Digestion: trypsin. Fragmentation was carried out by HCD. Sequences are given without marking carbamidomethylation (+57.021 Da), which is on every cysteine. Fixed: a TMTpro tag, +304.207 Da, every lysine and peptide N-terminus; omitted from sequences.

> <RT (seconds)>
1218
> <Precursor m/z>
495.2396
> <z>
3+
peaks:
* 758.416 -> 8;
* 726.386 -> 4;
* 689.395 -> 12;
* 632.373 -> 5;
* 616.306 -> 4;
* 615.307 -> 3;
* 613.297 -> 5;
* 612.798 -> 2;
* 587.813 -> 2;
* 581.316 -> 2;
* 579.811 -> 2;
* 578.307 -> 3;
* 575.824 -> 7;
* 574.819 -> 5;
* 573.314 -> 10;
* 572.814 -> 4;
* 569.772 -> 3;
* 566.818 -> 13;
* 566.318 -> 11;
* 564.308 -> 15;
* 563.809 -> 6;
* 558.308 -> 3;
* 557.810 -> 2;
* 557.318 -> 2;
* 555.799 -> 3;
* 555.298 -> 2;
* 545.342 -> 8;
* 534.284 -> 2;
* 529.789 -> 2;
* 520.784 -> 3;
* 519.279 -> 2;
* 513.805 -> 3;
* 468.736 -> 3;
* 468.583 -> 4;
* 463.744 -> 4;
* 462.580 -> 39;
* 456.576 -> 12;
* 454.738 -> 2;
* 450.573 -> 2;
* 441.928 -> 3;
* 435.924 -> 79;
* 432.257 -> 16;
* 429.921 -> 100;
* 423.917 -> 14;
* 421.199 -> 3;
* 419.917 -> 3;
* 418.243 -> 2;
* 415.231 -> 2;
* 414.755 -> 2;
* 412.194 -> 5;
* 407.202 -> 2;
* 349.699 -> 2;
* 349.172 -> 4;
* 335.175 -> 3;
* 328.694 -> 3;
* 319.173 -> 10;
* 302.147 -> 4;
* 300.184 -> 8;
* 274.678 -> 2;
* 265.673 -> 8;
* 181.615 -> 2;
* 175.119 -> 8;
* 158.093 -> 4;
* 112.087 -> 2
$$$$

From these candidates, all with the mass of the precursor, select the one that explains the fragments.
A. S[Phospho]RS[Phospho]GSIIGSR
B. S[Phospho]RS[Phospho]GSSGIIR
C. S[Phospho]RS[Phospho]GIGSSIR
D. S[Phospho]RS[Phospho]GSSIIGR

Option A.

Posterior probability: 99%
Fragment annotation: 112.087 = immonium R-NH3 | 158.093 = y1-NH3 | 175.119 = y1 | 265.673 = b2-H3PO4(2+) | 302.147 = y3-NH3 | 319.173 = y3 | 349.172 = b3-H3PO4(2+) | 415.231 = y4-NH3 | 421.199 = b5-H3PO4(2+) | 432.257 = y4 | 462.580 = parent-H3PO4(3+) | 534.284 = b7-H3PO4(2+) | 545.342 = y5 | 632.373 = y6 | 689.395 = y7 | 758.416 = y8-H3PO4